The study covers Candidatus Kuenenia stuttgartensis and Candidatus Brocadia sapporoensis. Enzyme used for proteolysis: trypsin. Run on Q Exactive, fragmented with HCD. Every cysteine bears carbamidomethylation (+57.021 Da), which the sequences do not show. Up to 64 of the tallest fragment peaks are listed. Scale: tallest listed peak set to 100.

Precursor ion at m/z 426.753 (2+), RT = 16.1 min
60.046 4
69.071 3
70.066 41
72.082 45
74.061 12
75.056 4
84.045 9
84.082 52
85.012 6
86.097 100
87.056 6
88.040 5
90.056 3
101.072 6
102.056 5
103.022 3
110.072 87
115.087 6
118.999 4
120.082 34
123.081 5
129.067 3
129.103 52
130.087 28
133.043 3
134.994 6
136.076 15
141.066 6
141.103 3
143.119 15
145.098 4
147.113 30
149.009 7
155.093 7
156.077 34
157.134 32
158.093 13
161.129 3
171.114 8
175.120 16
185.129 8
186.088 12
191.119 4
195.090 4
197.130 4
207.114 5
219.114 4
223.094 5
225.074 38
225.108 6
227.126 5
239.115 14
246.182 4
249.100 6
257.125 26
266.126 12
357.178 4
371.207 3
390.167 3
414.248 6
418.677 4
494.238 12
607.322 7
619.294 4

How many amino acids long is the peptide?
7 residues long.

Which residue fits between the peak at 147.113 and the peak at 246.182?
The gap amounts to 99.069; the matching residue is valine (V) at residue mass 99.068.

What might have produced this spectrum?
HQLDLVK
Certainty: 0.95

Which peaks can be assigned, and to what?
{"imm(V)": 72.082, "imm(Q-NH3)": 84.045, "imm(K-NH3)": 84.082, "imm(L/I)": 86.097, "imm(D)": 88.040, "imm(Q)": 101.072, "imm(H)": 110.072, "y1-H2O": 129.103, "y1-NH3": 130.087, "y1": 147.113, "y2": 246.182, "b2-NH3": 249.100, "b2": 266.126, "int. QLD": 357.178, "b4": 494.238, "b5": 607.322}